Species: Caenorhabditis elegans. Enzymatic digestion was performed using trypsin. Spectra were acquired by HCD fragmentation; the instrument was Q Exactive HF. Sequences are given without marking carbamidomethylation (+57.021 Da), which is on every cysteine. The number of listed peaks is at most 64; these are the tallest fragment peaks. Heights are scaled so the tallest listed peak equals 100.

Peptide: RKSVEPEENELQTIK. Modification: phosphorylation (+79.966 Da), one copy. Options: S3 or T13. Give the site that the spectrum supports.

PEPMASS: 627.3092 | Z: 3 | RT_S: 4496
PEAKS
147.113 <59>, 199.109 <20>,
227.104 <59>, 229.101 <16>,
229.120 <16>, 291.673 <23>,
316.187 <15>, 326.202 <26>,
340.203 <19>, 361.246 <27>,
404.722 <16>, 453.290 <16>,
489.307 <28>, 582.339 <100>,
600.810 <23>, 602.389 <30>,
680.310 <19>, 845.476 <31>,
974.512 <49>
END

S3 carries the modification: RKS(ph)VEPEENELQTIK. Judged by y5 at 602.389, y7 at 845.476 and y8 at 974.512, the fit is to S3 and not to T13.

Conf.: 0.99
Peak assignments: 147.113 -> y1, 199.109 -> internal-EP-28, 227.104 -> internal-EP, 229.120 -> internal-VE, 291.673 -> b5-98^2, 340.203 -> b6-98^2, 361.246 -> y3, 404.722 -> b7-98^2, 453.290 -> b4-98, 489.307 -> y4, 582.339 -> b5-98, 600.810 -> y10^2, 602.389 -> y5, 680.310 -> b5, 845.476 -> y7, 974.512 -> y8